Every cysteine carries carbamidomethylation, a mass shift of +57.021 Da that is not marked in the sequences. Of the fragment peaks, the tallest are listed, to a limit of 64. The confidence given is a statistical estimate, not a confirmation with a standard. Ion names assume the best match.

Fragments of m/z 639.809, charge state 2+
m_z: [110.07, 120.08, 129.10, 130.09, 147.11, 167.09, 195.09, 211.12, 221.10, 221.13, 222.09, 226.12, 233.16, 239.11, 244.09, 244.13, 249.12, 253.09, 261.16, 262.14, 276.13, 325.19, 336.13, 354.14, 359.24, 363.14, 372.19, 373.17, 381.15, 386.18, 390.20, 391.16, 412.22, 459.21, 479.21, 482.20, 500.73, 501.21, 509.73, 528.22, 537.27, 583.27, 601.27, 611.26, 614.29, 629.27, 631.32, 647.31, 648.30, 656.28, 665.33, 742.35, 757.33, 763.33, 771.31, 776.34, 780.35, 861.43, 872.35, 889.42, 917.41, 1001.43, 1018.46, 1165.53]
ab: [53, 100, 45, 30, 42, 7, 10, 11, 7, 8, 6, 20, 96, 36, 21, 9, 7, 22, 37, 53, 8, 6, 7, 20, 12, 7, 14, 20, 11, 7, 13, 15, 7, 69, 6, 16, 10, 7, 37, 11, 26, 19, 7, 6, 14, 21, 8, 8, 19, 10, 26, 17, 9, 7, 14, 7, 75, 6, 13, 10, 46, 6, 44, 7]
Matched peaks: imm(H) at 110.07, imm(F) at 120.08, y1-H2O at 129.10, y1-NH3 at 130.09, y1 at 147.11, internal TH-CO at 211.12, internal TH-H2O at 221.10, internal FT-CO at 221.13, a2 at 233.16, internal TH at 239.11, internal DQ at 244.09, y2-H2O at 244.13, internal FT at 249.12, internal HD at 253.09, b2 at 261.16, y2 at 262.14, internal QF at 276.13, internal THD-H2O at 336.13, internal THD at 354.14, y3-H2O at 372.19, y3-NH3 at 373.17, internal HDQ at 381.15, internal FTH at 386.18, y3 at 390.20, internal DQF at 391.16, y7^2+ at 459.21, internal THDQ at 482.20, b8-NH3^2+ at 500.73, internal FTHD at 501.21, y8^2+ at 509.73, internal HDQF at 528.22, y4 at 537.27, y9^2+ at 583.27, b5 at 614.29, y5-H2O at 647.31, y5-NH3 at 648.30, y5 at 665.33, b6 at 742.35, y6-NH3 at 763.33, y6 at 780.35, a7 at 861.43, b7 at 889.42, y7 at 917.41, y8-NH3 at 1001.43, y8 at 1018.46, y9 at 1165.53
Candidates: {"LFTHDQFQDK": "99%"}
Calculated monoisotopic mass: 1277.6041 Da
Observed mass: 1277.603 Da
Peptide ends: one end was not made by the enzyme

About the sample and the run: Protease for the digest: trypsin. For these measurements the instrument was Q Exactive.